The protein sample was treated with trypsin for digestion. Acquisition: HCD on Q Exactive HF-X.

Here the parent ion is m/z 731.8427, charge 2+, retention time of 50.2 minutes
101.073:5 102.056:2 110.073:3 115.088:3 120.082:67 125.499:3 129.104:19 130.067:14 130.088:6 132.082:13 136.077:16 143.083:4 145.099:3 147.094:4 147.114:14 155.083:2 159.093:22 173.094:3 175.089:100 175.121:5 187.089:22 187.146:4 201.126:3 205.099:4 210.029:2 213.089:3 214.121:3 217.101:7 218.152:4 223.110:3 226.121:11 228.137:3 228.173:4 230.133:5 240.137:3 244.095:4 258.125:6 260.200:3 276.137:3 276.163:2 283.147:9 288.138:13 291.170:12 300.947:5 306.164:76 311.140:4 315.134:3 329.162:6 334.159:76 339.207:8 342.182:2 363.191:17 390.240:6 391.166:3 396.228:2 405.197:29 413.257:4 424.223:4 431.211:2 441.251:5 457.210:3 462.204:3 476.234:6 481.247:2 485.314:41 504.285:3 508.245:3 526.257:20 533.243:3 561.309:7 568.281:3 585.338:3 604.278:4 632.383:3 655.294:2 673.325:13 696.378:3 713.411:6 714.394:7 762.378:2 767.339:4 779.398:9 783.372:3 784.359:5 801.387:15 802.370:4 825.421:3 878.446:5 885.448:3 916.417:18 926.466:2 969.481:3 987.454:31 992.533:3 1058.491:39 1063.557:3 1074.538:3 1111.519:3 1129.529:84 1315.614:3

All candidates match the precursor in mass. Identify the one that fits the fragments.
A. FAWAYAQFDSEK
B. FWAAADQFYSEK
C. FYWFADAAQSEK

Option: B; peptide: FWAAADQFYSEK. For the b and y ions, the match counts are 7 for A, 13 for B and 4 for C.

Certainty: 0.99
Identified fragments: 147.114 is y1, 363.191 is y3, 526.257 is y4, 673.325 is y5, 801.387 is y6, 916.417 is y7, 987.454 is y8, 1058.491 is y9, 1129.529 is y10, 1315.614 is y11, 334.159 is b2, 405.197 is b3, 476.234 is b4, 129.104 is y1-H2O, 130.088 is y1-NH3, 508.245 is y4-H2O, 783.372 is y6-H2O, 784.359 is y6-NH3, 1111.519 is y10-H2O, 306.164 is a2, 115.088 is internal AA-CO, 143.083 is internal AA, 214.121 is internal AAA, 230.133 is internal WA-CO, 244.095 is internal DQ, 258.125 is internal WA, 276.137 is internal QF, 283.147 is internal FY-CO, 311.140 is internal FY, 315.134 is internal ADQ, 329.162 is internal WAA, 391.166 is internal DQF, 462.204 is internal ADQF, 101.073 is immonium Q, 102.056 is immonium E, 120.082 is immonium F, 136.077 is immonium Y, 159.093 is immonium W